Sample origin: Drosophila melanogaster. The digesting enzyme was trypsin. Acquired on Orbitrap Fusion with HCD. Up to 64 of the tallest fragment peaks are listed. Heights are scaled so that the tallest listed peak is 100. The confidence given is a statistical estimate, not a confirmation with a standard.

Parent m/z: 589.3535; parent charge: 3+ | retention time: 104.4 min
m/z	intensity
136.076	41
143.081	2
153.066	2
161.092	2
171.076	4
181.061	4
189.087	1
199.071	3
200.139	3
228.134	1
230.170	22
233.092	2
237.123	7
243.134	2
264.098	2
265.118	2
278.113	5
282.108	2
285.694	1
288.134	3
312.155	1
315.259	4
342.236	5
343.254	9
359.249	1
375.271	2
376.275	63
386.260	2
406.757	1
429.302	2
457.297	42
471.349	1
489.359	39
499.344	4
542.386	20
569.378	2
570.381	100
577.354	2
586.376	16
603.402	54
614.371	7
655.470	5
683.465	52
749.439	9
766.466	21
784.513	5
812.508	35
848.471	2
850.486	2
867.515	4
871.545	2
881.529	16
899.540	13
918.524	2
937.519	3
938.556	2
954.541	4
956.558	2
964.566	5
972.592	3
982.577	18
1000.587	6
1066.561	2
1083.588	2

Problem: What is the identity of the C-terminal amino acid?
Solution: K, lysine.

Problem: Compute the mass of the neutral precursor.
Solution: 1765.039 Da, from (m/z − 1.00728) × 3.

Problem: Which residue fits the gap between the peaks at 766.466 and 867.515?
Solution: The gap is 101.049, which matches threonine (T), residue mass 101.048.

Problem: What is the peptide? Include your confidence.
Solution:
#1 (+229.16)-INLLESTYNLK(+229.16) - almost certain

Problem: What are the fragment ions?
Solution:
* 136.076 = imm. Y
* 161.092 = internal ST-CO
* 171.076 = internal ST-H2O
* 189.087 = internal ST
* 200.139 = internal NL-CO
* 228.134 = internal NL
* 230.170 = tag ion
* 237.123 = internal TY-CO
* 243.134 = internal LE
* 265.118 = internal TY
* 278.113 = internal YN
* 315.259 = a1+
* 343.254 = b1+
* 359.249 = y1-NH3+
* 376.275 = y1+
* 429.302 = a2+
* 457.297 = b2+
* 471.349 = y2-H2O+
* 489.359 = y2+
* 542.386 = a3+
* 570.381 = b3+
* 586.376 = y3-NH3+
* 603.402 = y3+
* 655.470 = a4+
* 683.465 = b4+
* 749.439 = y4-NH3+
* 766.466 = y4+
* 784.513 = a5+
* 812.508 = b5+
* 850.486 = y5-NH3+
* 867.515 = y5+
* 871.545 = a6+
* 881.529 = b6-H2O+
* 899.540 = b6+
* 937.519 = y6-NH3+
* 954.541 = y6+
* 972.592 = a7+
* 982.577 = b7-H2O+
* 1000.587 = b7+
* 1066.561 = y7-NH3+
* 1083.588 = y7+

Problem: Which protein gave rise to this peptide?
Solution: Leukotriene A(4) hydrolase (pepCG10602, Q9VJ39), residues 591 to 601; the same sequence is also encoded elsewhere (other genes: 1).